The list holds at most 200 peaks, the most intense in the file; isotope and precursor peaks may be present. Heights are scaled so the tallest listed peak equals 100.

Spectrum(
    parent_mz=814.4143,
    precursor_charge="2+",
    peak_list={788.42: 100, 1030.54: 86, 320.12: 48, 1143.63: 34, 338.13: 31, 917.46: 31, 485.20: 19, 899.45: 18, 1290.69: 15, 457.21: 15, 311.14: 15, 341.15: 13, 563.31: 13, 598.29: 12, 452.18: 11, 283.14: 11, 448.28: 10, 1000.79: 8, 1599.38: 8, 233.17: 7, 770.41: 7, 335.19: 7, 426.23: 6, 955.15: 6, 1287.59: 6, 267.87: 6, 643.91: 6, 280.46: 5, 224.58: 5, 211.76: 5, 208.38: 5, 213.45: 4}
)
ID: SSYFIIEPQDLSTK
Chance of being right: 0.99
Modified residues: none
Precursor mass error: -0.0 ppm
Share of listed intensity explained: 85%
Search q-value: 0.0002
From protein: Midasin (MDN1, Q12019)
Protein positions: 250-263
Organism: Saccharomyces cerevisiae
Measured neutral mass: 1626.814 Da
Stretches of unproven order: S1-Y3, P8-Q9, S12-K14
Fragment annotation: 283.14 is YF-CO internal; 311.14 is YF internal; 320.12 is b3-H2O; 335.19 is y3; 338.13 is b3; 341.15 is PQD internal; 448.28 is y4; 457.21 is a4; 485.20 is b4; 563.31 is y5; 598.29 is b5; 770.41 is y7-H2O; 788.42 is y7; 899.45 is y8-H2O; 917.46 is y8; 1030.54 is y9; 1143.63 is y10; 1290.69 is y11

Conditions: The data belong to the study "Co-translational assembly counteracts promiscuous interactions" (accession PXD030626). The sample was sourced from Saccharomyces cerevisiae. Experimental condition: material: affinity pull-down eluate. The enzyme used for digestion was trypsin. Acquisition instrument: Orbitrap Fusion Lumos. Charge deconvolution was applied to those fragments whose charge was readable.